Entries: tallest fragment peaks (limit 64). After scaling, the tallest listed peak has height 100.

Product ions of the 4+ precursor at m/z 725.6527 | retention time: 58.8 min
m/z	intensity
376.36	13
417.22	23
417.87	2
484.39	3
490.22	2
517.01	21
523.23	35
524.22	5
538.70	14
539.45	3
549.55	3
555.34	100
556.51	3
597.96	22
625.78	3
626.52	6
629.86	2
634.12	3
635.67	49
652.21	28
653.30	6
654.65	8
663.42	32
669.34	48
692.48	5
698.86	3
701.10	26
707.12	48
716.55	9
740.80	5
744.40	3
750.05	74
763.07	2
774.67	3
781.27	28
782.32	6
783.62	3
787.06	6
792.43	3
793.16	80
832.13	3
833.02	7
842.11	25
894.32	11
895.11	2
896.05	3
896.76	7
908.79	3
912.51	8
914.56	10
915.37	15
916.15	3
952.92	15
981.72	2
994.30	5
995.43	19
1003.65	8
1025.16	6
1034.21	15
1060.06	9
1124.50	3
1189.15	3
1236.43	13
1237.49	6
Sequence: (tmt)-K(tmt)MDQDK(tmt)DDQITLEEFK(tmt) (99%)
Modifications: a TMT 6/10/11-plex tag on the N-terminus, a TMT 6/10/11-plex tag on K1, a TMT 6/10/11-plex tag on K6 and a TMT 6/10/11-plex tag on K16 | Elemental formula: C116[13C]16H215N25[15N]4O40S | Mass error: -0.1 ppm | Matched intensity: 75% | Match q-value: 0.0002 | Taxon: Mus musculus
Marked peaks:
523.23	y2
652.21	y3
781.27	y4
894.32	y5
995.43	y6
1236.43	y8
912.51	y11(2+)
1034.21	y13(2+)
417.22	b3(2+)
538.70	b5(2+)
555.34	b8(3+)
597.96	b9(3+)
952.92	b10(2+)
635.67	b10(3+)
1003.65	b11(2+)
669.34	b11(3+)
1060.06	b12(2+)
707.12	b12(3+)
1124.50	b13(2+)
750.05	b13(3+)
1189.15	b14(2+)
793.16	b14(3+)
842.11	b15(3+)
524.22	y2 isotope
653.30	y3 isotope
782.32	y4 isotope
1237.49	y8 isotope

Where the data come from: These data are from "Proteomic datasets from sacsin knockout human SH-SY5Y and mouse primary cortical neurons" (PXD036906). The specimen is from Mus musculus. Digestion: trypsin. The fragmentation method was CID. Fragment m/z values are accurate only to about 0.5.